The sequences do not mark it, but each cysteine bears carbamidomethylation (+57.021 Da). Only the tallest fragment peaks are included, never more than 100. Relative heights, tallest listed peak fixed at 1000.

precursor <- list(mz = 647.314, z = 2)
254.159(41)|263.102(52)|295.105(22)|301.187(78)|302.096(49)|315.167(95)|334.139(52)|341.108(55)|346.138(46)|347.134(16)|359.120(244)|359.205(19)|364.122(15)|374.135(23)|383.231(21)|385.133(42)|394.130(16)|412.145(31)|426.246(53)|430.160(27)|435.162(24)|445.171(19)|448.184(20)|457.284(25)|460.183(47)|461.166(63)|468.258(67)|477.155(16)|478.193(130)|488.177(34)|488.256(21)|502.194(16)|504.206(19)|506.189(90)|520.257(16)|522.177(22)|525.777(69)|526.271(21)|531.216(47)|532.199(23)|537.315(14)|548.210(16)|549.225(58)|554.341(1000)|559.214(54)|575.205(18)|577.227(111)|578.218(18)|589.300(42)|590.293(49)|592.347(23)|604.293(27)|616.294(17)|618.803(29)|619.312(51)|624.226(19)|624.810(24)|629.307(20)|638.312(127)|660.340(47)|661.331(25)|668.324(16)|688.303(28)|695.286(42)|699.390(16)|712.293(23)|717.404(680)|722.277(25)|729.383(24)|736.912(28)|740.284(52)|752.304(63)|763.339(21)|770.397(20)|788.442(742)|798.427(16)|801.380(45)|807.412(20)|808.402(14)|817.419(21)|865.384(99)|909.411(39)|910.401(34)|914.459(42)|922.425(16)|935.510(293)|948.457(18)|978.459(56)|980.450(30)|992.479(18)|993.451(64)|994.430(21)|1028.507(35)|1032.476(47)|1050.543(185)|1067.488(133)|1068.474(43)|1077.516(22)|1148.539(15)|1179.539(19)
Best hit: GGEDFAYPRPGK - 99%
Chemical formula: C58H84N16O18; Calculated monoisotopic mass: 1292.6149 Da; Intensity explained: 66%; Cleavages seen: 9 of 11
Annotated peaks: 254.159: int. PR | 263.102: int. DF | 301.187: y3 | 302.096: int. GED | 334.139: int. DFA | 341.108: b4-H2O | 359.120: b4 | 359.205: y6 2+ | 457.284: y4 | 468.258: y8 2+ | 478.193: a5 | 488.177: b5-H2O | 506.189: b5 | 525.777: y9 2+ | 537.315: y5-NH3 | 554.341: y5 | 559.214: b6-H2O | 577.227: b6 | 590.293: y10 2+ | 618.803: y11 2+ | 638.312: parent-H2O 2+ | 712.293: a7 | 717.404: y6 | 722.277: b7-H2O | 740.284: b7 | 788.442: y7 | 935.510: y8 | 993.451: b9 | 1050.543: y9

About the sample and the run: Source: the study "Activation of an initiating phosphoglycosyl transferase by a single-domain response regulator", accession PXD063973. The biological source of the sample is Myxococcus xanthus DK 1622. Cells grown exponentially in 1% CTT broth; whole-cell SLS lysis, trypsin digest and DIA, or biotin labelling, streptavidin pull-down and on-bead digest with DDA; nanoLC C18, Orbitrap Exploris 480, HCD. Sample conditions: strain: DK1622 background; material: cells. Protein digestion was performed with trypsin. For these measurements the instrument was Orbitrap Exploris 480 and fragmentation was done by HCD.